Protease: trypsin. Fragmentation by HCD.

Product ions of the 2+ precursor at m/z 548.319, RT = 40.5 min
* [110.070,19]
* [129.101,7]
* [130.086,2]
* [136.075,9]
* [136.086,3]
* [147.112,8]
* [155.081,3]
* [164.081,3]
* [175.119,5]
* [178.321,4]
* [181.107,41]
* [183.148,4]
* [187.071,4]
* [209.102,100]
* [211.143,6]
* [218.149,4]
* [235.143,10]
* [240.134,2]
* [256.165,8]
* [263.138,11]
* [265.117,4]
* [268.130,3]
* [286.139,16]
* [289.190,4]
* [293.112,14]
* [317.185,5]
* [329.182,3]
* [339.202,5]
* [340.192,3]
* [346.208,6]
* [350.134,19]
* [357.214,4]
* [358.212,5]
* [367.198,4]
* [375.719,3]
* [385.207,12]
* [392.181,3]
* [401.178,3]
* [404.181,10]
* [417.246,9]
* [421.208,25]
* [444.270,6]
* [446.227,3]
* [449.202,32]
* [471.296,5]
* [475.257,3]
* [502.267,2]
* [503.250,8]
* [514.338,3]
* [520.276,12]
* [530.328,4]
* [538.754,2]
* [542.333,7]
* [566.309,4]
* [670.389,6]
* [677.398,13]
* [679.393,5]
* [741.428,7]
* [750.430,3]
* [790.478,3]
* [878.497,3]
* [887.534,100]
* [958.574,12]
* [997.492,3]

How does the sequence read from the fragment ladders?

The precursor ion at m/z 548.319 carries charge 2+, so its neutral mass is 1094.623 Da.

y series, read from the C-terminus, beginning at water plus a proton (19.018):
y1 147.112: +128.094 = K
y2 218.149: +71.037 = A
y3 346.208: +128.059 = Q
y4 417.246: +71.038 = A
y5 530.328: +113.082 = L/I
y6 677.398: +147.070 = F
y7 790.478: +113.080 = L/I
y8 887.534: +97.056 = P
y9 958.574: +71.040 = A
Last y ion to MH+: 137.06 = H

b series, N-terminal end first, starting from the mass of a proton (1.007):
b2 209.102: +208.095 = a mass that would fit A + H
b 566.309: +357.207 = a gap, not read here
b 679.393: +113.084 = L/I
b 750.430: +71.037 = A
b 878.497: +128.067 = Q
Gap between the last b ion and the whole peptide (MH+, less water): 199.12 = a mass that would fit A + K

The matched peptide is HAPIFLAQAK, calculated mass 1094.624 Da. The mass differences alone cannot distinguish L from I.

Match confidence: 99%
Peak identities:
209.10,b2
887.53,y8
181.11,a2
110.07,Imm-H
677.40,y6
958.57,y9
417.25,y4
147.11,y1
542.33,internal PIFLA
129.10,y1-H2O
670.39,internal PIFLAQ
211.14,internal PI
346.21,y3
444.27,y8²⁺
358.21,internal PIF
339.20,y6²⁺
471.30,internal PIFL
679.39,b6
183.15,internal PI-CO
530.33,y5
218.15,y2
566.31,b5
750.43,b7
878.50,b8
375.72,b7²⁺
329.18,y3-NH3
790.48,y7
130.09,y1-NH3